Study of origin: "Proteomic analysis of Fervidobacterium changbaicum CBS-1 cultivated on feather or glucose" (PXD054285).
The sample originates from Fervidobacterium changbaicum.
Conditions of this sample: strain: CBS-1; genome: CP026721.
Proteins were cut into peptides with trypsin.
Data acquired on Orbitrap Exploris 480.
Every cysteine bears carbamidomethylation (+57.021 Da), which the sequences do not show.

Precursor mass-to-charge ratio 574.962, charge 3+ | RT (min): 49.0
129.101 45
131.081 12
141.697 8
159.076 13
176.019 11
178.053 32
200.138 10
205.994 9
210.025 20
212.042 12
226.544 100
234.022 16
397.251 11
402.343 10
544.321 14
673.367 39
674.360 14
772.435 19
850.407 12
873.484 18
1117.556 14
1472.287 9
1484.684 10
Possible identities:
1. TGTAKFDETVEFHLK: confident, 99%
Mods: none
Formula: C78H119N19O25
Share of listed intensity explained: 43%
Cleavages seen: 7 of 14
Precursor neutral mass: 1721.864 Da
Residues the ladder does not order: T1-G2, T3-F6, D7-E8, H13-K15
What each peak is: [(129.101, "y1-H2O"), (131.081, "a2"), (159.076, "b2"), (397.251, "y3"), (544.321, "y4"), (673.367, "y5"), (772.435, "y6"), (850.407, "b8"), (873.484, "y7"), (1117.556, "y9")]